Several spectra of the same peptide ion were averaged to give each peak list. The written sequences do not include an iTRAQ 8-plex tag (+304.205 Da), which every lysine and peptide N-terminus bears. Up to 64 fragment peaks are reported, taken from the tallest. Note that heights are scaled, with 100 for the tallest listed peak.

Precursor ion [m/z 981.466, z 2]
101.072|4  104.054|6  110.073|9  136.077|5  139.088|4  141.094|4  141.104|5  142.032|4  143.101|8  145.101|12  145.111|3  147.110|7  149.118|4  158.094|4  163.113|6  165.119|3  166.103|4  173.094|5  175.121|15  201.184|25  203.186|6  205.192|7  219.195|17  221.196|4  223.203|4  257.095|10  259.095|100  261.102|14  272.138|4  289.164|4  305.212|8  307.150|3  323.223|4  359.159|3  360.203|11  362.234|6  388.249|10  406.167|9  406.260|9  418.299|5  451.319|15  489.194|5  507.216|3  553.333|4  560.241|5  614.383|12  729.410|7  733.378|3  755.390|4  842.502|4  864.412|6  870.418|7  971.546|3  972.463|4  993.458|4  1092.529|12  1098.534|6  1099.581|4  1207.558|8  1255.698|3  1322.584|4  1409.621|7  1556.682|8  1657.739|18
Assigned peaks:
y1 175.12
y2 289.16
y3 360.20
y6 733.38
y7 864.41
y8 993.46
y9 1092.53
y10 1207.56
y11 1322.58
y12 1409.62
y13 1556.68
b1 406.26
b2 553.33
b4 755.39
b5 870.42
b7 1098.53
y1-NH3 158.09
y2-NH3 272.14
precursor-H2O^2 972.46
immonium M 104.05
cleaved tag 305.21
Proposed sequence: TFSDDVEMMLEANR (confident, 99%)
Mods: only the fixed ones; Calculated monoisotopic mass: 1960.9177 Da; Matched intensity: 26%; Source protein: Argininosuccinate synthase (argG, P0A6E4); Location: 253-266; Protein's organism: Escherichia coli

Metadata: Origin (species): Escherichia coli. Peptide fragmentation: HCD.